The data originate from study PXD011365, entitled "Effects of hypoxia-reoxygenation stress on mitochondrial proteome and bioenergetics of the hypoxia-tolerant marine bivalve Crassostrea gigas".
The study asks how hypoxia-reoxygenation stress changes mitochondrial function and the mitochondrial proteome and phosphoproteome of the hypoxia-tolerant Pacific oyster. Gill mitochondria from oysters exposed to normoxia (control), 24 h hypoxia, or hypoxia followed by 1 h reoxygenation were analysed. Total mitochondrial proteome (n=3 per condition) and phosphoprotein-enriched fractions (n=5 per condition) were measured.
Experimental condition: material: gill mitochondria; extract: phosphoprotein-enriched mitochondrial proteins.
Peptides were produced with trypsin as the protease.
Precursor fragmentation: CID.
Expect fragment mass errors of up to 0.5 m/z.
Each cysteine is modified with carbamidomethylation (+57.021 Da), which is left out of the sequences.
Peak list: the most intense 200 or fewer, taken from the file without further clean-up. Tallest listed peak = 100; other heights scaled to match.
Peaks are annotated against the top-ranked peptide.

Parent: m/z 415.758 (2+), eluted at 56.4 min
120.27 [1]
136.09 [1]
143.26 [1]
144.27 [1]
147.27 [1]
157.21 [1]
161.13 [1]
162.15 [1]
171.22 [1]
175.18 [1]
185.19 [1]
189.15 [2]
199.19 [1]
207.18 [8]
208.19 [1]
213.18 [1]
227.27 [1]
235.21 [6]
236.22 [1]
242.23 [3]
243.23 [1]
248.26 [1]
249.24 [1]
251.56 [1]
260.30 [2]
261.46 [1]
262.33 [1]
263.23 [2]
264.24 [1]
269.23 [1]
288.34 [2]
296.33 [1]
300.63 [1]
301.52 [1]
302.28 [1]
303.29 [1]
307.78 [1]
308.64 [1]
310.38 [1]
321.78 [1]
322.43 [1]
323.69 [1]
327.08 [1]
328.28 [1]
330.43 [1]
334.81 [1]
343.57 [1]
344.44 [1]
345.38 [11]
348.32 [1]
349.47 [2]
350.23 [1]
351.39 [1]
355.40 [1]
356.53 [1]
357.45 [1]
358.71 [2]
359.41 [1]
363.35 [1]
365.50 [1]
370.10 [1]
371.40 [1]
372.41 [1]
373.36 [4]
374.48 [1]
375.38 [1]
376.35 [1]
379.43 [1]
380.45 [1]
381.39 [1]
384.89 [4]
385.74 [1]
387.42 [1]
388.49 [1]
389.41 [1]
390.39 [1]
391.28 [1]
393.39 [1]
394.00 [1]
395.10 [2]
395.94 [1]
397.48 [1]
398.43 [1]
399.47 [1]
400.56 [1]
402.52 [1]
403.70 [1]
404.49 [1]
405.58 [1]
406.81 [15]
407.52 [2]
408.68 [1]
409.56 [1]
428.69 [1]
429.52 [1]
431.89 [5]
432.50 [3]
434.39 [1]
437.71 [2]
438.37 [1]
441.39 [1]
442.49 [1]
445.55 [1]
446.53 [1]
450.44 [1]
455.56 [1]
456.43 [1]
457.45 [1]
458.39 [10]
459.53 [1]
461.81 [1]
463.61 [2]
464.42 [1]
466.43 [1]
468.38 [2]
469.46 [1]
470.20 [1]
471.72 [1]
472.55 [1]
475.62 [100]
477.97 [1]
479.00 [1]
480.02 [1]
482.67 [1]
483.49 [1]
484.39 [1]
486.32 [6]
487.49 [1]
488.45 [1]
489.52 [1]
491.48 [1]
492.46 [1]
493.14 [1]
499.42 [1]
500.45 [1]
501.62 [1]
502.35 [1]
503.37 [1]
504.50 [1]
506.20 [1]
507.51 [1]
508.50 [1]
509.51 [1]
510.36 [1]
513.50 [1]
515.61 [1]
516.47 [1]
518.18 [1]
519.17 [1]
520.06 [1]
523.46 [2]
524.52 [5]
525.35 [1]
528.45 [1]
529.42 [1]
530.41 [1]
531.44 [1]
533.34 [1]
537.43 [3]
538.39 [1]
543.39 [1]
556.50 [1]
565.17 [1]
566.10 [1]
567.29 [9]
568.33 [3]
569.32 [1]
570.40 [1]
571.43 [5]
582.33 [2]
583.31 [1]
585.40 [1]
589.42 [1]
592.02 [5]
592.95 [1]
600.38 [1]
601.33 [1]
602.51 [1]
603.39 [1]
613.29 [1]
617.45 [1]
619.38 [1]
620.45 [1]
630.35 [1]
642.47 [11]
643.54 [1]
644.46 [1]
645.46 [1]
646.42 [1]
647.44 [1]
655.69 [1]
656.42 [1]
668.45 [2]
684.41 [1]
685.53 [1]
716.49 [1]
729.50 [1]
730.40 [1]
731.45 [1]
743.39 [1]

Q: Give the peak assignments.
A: 189.15 b2, 242.23 b3-H2O, 345.38 y3, 373.36 b4, 374.48 b4 isotope, 406.81 prec-H2O++, 458.39 y4, 459.53 y4 isotope, 486.32 b5, 487.49 b5 isotope, 571.43 y5, 642.47 y6, 643.54 y6 isotope

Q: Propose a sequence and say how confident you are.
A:
1) TSALIGLR: 99%